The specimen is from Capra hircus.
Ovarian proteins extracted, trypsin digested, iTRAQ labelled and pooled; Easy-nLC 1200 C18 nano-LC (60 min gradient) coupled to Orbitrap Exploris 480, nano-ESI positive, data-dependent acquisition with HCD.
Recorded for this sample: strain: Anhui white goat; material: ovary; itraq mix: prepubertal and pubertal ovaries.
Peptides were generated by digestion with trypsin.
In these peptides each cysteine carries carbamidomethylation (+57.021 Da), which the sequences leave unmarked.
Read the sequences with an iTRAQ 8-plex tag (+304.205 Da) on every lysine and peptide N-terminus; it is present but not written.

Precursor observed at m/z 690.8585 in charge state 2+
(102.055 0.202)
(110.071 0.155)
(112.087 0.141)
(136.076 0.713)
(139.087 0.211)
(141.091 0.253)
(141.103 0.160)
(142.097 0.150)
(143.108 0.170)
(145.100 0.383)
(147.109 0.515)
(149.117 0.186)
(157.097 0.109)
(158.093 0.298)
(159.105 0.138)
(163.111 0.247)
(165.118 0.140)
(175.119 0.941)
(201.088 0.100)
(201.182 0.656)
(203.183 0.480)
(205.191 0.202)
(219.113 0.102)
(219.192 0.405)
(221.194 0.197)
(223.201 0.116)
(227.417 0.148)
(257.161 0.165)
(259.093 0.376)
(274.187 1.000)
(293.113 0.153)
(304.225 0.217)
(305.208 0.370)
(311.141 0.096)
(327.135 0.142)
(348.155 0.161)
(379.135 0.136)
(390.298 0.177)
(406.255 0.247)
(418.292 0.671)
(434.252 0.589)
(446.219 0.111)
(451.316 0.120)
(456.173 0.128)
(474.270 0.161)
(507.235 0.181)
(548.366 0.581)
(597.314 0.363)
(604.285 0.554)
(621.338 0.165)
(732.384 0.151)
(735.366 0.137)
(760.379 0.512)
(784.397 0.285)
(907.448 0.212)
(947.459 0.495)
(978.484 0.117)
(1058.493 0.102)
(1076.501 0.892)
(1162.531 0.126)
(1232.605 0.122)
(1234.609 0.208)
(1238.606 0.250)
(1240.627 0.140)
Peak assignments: 175.119 y_1, 274.187 y_2, 474.270 y_4, 621.338 y_5, 784.397 y_6, 947.459 y_7, 434.252 b_1, 597.314 b_2, 760.379 b_3, 907.448 b_4, 978.484 b_5, 158.093 y_1-17, 257.161 y_2-17, 406.255 a_1, 732.384 a_3, 348.155 internal FAE, 102.055 immonium E, 112.087 immonium R-17, 136.076 immonium Y
Peptide call: EYYFAEVR
Est. probability: 99%
Modified residues: only the fixed ones | Chemical formula: C58[13C]7H93N14[15N]O18 | Error: -0.3 ppm | Explained intensity: 38% | Backbone bonds with an ion: 7 of 7 | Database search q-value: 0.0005